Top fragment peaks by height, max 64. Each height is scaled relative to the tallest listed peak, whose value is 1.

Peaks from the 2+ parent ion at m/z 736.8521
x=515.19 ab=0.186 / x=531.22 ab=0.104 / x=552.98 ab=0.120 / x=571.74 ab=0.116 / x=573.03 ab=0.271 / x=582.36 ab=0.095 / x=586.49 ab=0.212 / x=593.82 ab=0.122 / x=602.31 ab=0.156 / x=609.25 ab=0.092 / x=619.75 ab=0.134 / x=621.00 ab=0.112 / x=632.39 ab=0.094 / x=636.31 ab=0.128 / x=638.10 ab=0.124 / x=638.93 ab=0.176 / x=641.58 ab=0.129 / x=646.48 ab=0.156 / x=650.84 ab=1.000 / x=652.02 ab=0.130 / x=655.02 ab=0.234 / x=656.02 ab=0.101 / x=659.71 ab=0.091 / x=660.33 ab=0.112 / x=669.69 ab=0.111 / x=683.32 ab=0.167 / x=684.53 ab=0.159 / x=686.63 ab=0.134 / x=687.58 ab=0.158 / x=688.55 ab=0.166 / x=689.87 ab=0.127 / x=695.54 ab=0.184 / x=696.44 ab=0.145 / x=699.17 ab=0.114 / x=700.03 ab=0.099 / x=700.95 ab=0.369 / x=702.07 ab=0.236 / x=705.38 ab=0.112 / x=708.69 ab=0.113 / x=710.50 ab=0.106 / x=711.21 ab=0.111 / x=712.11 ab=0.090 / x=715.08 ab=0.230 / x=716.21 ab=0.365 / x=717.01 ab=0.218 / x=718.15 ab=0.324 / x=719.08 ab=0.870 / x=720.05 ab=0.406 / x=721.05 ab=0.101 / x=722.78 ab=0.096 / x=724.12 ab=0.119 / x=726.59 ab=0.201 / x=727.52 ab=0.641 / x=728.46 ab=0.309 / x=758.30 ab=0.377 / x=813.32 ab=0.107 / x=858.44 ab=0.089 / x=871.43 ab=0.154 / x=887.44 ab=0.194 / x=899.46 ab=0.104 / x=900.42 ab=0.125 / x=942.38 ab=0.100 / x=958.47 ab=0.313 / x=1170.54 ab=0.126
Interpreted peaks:
y12²⁺: 650.84
parent-H2O²⁺: 727.52
y8: 958.47
y7: 887.44
b6: 515.19
b8-NH3: 683.32
b12: 1170.54
y5: 660.33
b9: 813.32
y4: 531.22
b10: 942.38
Plausible peptides: {"GDPSSAANLELDQR": 0.99}
Modifications: none | Calculated monoisotopic mass: 1471.6903 Da | Error: -0.4 ppm | Share of listed intensity explained: 24% | Cleavages seen: 6 of 13 | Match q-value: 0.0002 | Measured neutral mass: 1471.690 Da | Stretches of unproven order: G1-D2, P3-A6, N8-L9, L11-D12, Q13-R14

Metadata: Cleavage enzyme: trypsin. Fragmentation method: CID. Fragment m/z values are accurate only to about 0.5.